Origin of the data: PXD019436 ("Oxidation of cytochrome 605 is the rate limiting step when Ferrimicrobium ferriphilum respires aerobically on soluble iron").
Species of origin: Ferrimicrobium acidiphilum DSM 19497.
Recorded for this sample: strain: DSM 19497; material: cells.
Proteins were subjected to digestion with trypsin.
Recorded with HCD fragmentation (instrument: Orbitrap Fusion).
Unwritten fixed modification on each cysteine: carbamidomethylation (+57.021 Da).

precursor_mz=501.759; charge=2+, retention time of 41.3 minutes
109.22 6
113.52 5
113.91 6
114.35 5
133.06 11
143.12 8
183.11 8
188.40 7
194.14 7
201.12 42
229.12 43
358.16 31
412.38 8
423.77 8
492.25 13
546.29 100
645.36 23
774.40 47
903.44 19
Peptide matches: {"VEEVPSSQK": "99%"}
PTMs: none; Elemental formula: C42H71N11O17; Protein's organism: Ferrimicrobium acidiphilum; Stretches of unproven order: P5-K9
Annotation: 201.12 = a2, 229.12 = b2, 358.16 = b3, 546.29 = y5, 645.36 = y6, 774.40 = y7, 903.44 = y8